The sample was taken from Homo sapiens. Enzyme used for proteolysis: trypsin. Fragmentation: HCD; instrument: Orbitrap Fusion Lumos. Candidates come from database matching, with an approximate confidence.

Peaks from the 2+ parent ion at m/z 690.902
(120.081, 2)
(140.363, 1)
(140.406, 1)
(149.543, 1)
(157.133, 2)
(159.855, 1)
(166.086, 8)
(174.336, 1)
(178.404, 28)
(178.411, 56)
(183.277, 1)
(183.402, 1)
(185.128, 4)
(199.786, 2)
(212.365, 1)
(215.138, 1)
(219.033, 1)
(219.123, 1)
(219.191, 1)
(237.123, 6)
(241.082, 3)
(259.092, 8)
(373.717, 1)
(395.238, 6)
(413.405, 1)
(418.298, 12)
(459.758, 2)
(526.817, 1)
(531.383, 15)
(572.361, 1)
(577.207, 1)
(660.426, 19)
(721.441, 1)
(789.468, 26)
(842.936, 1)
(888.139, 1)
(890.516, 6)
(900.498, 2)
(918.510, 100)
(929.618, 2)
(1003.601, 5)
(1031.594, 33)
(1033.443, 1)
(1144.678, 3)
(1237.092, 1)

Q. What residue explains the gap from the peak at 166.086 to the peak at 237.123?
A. For a gap of 71.037, the match is alanine (A), with residue mass 71.037.

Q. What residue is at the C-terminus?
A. Phenylalanine (F).

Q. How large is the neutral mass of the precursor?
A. 1379.789 Da = 2 × (m/z − 1.00728).

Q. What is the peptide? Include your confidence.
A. (+304.21)-LLEEEIIAF
Reliability: 99%

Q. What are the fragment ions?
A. 918.510 b5, 1031.594 b6, 789.468 b4, 660.426 b3, 531.383 b2, 418.298 b1, 166.086 y1, 259.092 internal EE, 237.123 y2, 890.516 a5, 1003.601 a6, 185.128 internal IA, 241.082 internal EE-18, 1144.678 b7, 157.133 internal IA-28, 120.081 immonium F, 900.498 b5-18

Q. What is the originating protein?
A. Septin-10 (SEPTIN10, Q9P0V9), residues 412 to 420.

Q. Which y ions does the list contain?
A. y1 and y2.

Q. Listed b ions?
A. b1, b2, b3, b4, b5, b6 and b7.

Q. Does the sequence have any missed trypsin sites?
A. There are none.